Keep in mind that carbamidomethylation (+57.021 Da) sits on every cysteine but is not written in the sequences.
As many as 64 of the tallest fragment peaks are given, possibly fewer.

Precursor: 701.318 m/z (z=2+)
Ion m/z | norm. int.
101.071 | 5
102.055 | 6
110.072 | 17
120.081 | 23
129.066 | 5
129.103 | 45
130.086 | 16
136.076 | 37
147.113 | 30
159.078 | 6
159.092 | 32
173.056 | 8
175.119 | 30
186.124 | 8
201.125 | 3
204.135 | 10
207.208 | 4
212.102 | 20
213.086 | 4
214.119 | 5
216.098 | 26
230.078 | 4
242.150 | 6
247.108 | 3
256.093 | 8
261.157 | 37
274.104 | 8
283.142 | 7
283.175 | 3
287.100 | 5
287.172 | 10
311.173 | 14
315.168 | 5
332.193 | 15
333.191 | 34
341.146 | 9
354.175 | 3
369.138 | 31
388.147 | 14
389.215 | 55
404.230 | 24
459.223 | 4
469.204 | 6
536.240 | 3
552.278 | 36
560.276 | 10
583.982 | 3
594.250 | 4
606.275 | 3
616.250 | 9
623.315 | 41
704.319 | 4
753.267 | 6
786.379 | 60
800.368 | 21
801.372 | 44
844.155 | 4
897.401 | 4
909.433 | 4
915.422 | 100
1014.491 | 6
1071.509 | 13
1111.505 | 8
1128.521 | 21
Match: GDTGGVEYAYGAGGK, probability 0.99
Modified residues: none | Explained intensity: 59% | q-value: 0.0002 | Taxon: Trypanosoma brucei | Precursor neutral mass: 1400.621 Da | Stretches of unproven order: G1-D2
Peaks accounted for:
* 147.113 = y1
* 204.135 = y2
* 261.157 = y3
* 332.193 = y4
* 389.215 = y5
* 552.278 = y6
* 623.315 = y7
* 786.379 = y8
* 915.422 = y9
* 1014.491 = y10
* 1071.509 = y11
* 173.056 = b2
* 274.104 = b3
* 388.147 = b5
* 129.103 = y1-H2O
* 130.086 = y1-NH3
* 186.124 = y2-H2O
* 315.168 = y4-NH3
* 1111.505 = y12-NH3
* 256.093 = b3-H2O
* 469.204 = b6-H2O
* 101.071 = internal-GA-CO
* 129.066 = internal-GA
* 159.078 = internal-TG
* 214.119 = internal-GGV
* 216.098 = internal-TGG
* 102.055 = E immonium
* 136.076 = Y immonium

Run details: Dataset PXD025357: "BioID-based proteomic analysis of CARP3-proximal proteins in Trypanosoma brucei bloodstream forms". The analysed material came from Trypanosoma brucei. Recorded for this sample: material: cells; time: bloodstream form. Digestion was done with trypsin. The mass spectrometer was Q Exactive. Fragment m/z values are singly charged equivalents where a charge could be assigned, and as recorded otherwise.